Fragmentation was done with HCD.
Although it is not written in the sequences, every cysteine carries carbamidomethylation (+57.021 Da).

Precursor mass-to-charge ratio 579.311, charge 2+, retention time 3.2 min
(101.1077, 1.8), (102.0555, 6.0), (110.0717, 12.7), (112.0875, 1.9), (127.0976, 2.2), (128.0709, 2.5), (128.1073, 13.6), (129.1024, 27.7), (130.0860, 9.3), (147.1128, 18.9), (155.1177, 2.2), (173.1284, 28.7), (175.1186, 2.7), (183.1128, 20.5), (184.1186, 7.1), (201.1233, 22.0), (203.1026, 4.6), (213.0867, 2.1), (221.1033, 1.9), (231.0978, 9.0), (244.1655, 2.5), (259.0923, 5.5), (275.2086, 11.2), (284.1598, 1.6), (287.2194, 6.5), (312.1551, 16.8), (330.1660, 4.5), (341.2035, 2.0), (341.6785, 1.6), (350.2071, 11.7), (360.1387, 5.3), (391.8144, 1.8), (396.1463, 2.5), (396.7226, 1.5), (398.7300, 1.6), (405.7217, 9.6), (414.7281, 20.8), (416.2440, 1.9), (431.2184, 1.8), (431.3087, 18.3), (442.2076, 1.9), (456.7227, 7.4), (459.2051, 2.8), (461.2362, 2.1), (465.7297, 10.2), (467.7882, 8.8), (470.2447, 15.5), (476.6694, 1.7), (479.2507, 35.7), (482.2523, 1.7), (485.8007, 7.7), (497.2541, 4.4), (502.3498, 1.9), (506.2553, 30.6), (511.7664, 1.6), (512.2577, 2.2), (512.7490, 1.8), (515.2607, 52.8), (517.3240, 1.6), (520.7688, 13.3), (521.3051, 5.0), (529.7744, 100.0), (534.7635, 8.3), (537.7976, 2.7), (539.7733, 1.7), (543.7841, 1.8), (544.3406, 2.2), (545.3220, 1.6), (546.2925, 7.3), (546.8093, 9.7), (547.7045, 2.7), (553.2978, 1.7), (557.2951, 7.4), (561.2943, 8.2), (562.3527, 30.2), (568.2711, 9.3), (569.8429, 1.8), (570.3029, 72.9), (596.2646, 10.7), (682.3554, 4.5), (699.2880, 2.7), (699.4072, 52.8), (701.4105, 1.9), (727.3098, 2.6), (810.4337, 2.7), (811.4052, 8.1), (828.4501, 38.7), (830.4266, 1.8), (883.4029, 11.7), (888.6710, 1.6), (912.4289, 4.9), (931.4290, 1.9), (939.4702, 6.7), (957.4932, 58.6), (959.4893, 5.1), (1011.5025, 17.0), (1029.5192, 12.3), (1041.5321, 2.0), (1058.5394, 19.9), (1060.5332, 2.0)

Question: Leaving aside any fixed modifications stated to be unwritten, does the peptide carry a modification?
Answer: Nope.

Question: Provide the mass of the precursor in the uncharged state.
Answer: 1156.607 Da. Working: subtract the proton mass 1.00728 from the m/z, then multiply by 2.

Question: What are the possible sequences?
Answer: VTEEHMRKK [99%]

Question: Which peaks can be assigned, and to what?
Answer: [(101.11, "imm. K"), (102.06, "imm. E"), (110.07, "imm. H"), (112.09, "imm. R-NH3"), (129.10, "y1-H2O"), (130.09, "y1-NH3"), (147.11, "y1"), (173.13, "a2"), (183.11, "b2-H2O"), (201.12, "b2"), (203.10, "internal TE-CO"), (213.09, "internal TE-H2O"), (231.10, "internal TE"), (259.09, "internal EE"), (275.21, "y2"), (312.16, "b3-H2O"), (330.17, "b3"), (350.21, "y5^2"), (360.14, "internal TEE"), (405.72, "y6-H2O^2"), (414.73, "y6^2"), (416.24, "internal MRK"), (431.31, "y3"), (442.21, "b7^2"), (459.21, "b4"), (470.24, "y7-H2O^2"), (479.25, "y7^2"), (497.25, "b8-H2O^2"), (506.26, "b8^2"), (520.77, "y8-H2O^2"), (529.77, "y8^2"), (544.34, "y4-H2O"), (545.32, "y4-NH3"), (562.35, "y4"), (568.27, "a5"), (570.30, "parent-H2O^2"), (596.26, "b5"), (699.41, "y5"), (727.31, "b6"), (810.43, "y6-H2O"), (828.45, "y6"), (883.40, "b7"), (957.49, "y7"), (1011.50, "b8"), (1058.54, "y8")]

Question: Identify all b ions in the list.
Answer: b2, b3, b4, b5, b6, b7 and b8.

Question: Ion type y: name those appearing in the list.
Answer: y1, y2, y3, y4, y5, y6, y7 and y8.

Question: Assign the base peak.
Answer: The ion y8^2 gives the peak at m/z 529.7744; it corresponds to the last 8 residues (TEEHMRKK), charge 2+.